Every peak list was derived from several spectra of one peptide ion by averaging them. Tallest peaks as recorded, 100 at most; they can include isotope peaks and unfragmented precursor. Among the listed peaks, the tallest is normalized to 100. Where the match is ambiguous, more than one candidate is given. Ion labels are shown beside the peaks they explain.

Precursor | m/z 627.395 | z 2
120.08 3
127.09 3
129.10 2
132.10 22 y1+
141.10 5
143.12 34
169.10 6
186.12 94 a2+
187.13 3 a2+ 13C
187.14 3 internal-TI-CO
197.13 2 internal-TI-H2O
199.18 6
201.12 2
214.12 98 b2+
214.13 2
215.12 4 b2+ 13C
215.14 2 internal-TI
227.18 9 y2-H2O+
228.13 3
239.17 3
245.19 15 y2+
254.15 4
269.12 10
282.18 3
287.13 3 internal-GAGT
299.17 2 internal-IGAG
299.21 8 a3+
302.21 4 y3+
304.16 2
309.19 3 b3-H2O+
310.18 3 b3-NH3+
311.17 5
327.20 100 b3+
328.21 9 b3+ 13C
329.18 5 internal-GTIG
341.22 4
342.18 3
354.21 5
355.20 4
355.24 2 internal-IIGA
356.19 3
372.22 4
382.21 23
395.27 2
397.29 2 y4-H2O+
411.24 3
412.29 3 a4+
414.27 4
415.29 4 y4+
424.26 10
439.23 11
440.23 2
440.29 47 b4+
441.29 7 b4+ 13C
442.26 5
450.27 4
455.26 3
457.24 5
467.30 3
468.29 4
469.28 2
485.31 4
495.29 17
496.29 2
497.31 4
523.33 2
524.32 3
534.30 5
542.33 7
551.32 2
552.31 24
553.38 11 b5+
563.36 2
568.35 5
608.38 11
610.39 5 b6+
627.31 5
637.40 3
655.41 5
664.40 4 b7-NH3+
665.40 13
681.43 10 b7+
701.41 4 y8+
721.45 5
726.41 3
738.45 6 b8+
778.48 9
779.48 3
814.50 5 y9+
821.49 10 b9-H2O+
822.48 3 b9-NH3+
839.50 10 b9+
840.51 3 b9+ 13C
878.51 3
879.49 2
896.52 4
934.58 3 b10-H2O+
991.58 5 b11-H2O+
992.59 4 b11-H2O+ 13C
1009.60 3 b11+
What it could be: {"NVIIIGAGTIGLL": 0.99}
Mods: none; Matched intensity: 62%; Bond coverage: 11 of 12

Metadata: The biological source of the sample is Escherichia coli. Ions fragmented via HCD.